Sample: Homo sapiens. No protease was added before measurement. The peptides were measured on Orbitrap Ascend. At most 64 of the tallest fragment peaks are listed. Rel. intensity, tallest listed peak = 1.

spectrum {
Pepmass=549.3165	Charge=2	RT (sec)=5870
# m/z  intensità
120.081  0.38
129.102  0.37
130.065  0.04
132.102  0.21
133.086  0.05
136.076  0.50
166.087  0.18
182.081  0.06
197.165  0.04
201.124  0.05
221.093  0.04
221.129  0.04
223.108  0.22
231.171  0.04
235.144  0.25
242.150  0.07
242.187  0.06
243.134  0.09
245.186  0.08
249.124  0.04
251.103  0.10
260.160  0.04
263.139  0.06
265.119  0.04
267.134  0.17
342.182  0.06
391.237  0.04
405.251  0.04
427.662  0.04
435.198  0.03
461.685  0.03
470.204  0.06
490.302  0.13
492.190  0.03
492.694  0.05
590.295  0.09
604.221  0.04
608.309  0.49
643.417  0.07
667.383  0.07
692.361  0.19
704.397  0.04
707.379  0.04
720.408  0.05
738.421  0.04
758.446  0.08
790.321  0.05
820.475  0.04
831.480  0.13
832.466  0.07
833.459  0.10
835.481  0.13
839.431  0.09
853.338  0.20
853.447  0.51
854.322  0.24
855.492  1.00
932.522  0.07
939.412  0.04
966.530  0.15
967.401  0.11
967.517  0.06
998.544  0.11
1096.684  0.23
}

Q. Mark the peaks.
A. {"y1 +L": 132.102, "y2 +I": 245.186, "b3 +KYI": 405.251, "b5 +YV": 667.383, "b6 +A": 738.421, "b7 +D": 853.447, "b8 +I": 966.530, "b6-18": 720.408, "imm(Y)": 136.076}

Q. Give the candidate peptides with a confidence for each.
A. KYIYVADIL
P(correct): 99%
Apparently also in the isolation window: VYKVPPFTF (2+), giving y1 166.087, b2 263.139, y2 267.134, b3 391.237, b4 490.302, y5 608.309, y6 707.379, b7 831.480, b8 932.522